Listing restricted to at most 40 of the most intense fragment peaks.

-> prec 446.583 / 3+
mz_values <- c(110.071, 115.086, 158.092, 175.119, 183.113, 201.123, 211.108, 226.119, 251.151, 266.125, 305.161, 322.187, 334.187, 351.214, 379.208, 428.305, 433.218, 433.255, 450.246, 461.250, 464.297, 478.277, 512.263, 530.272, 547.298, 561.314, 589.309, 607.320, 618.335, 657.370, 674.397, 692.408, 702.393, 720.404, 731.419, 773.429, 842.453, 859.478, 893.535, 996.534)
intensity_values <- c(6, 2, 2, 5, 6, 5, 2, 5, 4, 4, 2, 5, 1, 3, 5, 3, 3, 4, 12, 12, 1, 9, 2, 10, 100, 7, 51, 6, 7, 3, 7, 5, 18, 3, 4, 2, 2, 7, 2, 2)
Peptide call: EVLHQLAPQFR (0.99)
Mods: none
Elemental formula: C61H96N18O16
Cleavages seen: 8 of 10
Precursor neutral mass: 1336.727 Da
Order not fixed by the main ion series: E1-L3
Marked peaks: 175.12 = y1+, 322.19 = y2+, 450.25 = y3+, 547.30 = y4+, 618.34 = y5+, 731.42 = y6+, 859.48 = y7+, 996.53 = y8+, 607.32 = b5+, 720.40 = b6+, 158.09 = y1-NH3+, 305.16 = y2-NH3+, 433.22 = y3-NH3+, 530.27 = y4-NH3+, 842.45 = y7-NH3+, 211.11 = b2-H2O+, 461.25 = b4-H2O+, 589.31 = b5-H2O+, 702.39 = b6-H2O+, 773.43 = b7-H2O+, 201.12 = a2+, 692.41 = a6+, 226.12 = int. PQ, 251.15 = int. LH, 266.13 = int. HQ, 379.21 = int. LHQ, 478.28 = int. VLHQ, 110.07 = H immonium

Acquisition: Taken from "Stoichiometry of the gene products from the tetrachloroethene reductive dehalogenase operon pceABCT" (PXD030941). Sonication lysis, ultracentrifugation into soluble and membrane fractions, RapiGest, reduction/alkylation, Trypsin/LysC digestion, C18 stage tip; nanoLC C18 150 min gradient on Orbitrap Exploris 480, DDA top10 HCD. Enzyme used for proteolysis: trypsin. Source instrument: Orbitrap Exploris 480.